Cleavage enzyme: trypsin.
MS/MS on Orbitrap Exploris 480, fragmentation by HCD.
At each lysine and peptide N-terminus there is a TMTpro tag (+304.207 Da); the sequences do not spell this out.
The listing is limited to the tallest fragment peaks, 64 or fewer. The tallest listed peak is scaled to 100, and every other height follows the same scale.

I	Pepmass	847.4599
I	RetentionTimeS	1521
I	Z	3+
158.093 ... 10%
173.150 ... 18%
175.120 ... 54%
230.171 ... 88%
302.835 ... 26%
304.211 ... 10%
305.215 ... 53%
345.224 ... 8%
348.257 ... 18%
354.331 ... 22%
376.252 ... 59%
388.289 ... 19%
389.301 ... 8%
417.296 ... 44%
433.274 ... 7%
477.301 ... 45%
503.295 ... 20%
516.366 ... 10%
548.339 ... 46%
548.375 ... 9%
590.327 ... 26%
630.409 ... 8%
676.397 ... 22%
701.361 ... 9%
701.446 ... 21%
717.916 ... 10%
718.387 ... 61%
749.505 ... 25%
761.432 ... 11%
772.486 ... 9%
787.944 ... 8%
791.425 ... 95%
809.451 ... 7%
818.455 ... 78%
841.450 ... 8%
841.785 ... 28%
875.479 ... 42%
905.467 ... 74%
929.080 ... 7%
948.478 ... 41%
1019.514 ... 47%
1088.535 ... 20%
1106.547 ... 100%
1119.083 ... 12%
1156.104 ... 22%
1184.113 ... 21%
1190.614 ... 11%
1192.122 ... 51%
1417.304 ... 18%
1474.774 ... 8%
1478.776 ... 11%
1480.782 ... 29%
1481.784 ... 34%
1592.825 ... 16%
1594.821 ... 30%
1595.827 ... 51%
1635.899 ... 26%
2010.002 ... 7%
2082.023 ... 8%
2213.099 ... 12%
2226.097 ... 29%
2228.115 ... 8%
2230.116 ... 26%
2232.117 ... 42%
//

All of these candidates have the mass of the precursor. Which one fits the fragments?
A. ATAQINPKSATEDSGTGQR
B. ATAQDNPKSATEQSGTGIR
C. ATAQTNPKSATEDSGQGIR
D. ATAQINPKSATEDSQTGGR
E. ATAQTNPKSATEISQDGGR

ATAQDNPKSATEQSGTGIR, option B.

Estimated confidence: 99%
Peaks accounted for:
  158.093 y1-NH3
  175.120 y1
  305.215 whole tag
  345.224 y3
  348.257 a1
  376.252 b1
  477.301 b2
  503.295 y5
  548.339 b3
  590.327 y6
  676.397 b4
  701.361 y7-NH3
  717.916 b8(2+)
  718.387 y7
  761.432 b9(2+)
  787.944 b10-H2O(2+)
  791.425 b5
  809.451 y13-H2O(2+)
  818.455 y13(2+)
  841.450 precursor-H2O(3+)
  841.785 precursor-NH3(3+)
  875.479 y14(2+)
  905.467 b6
  948.478 y9
  1019.514 y10
  1088.535 y11-H2O
  1106.547 y11
  1635.899 y13